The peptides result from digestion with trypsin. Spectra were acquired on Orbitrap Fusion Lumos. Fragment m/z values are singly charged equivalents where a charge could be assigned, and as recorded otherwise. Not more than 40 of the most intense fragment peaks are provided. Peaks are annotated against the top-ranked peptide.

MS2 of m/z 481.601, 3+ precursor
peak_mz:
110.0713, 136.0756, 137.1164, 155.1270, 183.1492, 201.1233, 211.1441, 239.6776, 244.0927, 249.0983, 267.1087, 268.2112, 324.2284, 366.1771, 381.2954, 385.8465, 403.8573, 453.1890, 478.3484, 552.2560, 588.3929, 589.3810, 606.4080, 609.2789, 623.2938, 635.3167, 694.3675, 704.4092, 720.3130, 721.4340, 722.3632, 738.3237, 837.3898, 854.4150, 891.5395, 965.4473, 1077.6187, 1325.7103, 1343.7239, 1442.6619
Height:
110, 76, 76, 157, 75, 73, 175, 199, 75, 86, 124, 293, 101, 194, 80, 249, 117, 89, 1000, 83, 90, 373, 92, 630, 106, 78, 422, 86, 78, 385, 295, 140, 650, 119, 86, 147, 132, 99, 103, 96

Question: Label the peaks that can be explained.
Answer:
| m/z | ion |
|---|---|
| 155.1270 | y1 +K(+8.01) |
| 268.2112 | y2 +L |
| 381.2954 | y3 +L |
| 478.3484 | y4 +P |
| 239.6776 | y4^2 |
| 606.4080 | y5 +Q |
| 721.4340 | y6 +D |
| 891.5395 | y8 +GL |
| 1077.6187 | y9 +W |
| 1343.7239 | y11 +EH |
| 366.1771 | b3 +VEH |
| 552.2560 | b4 +W |
| 609.2789 | b5 +G |
| 722.3632 | b6 +L |
| 837.3898 | b7 +D |
| 965.4473 | b8 +Q |
| 137.1164 | y1-H2O |
| 589.3810 | y5-NH3 |
| 704.4092 | y6-NH3 |
| 1325.7103 | y11-H2O |
| 201.1233 | a2 |
| 694.3675 | a6 |
| 183.1492 | int(PL-CO) |
| 211.1441 | int(PL) |
| 244.0927 | int(DQ) |
| 249.0983 | int(EH-H2O) |
| 267.1087 | int(EH) |
| 324.2284 | int(PLL) |
| 453.1890 | int(EHW) |
| 110.0713 | imm H |

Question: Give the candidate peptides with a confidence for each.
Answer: VEHWGLDQPLLK(+8.01), probability 0.99

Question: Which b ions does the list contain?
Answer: b3, b4, b5, b6, b7 and b8.

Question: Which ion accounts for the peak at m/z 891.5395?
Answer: The ion y8 accounts for m/z 891.5395: the last 8 residues (GLDQPLLK), charge 1+.

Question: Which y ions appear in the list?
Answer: y1, y2, y3, y4, y5, y6, y8, y9 and y11.

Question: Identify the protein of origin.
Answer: HLA class II histocompatibility antigen, DP alpha 1 chain (HLA-DPA1, P20036), residues 196 to 207.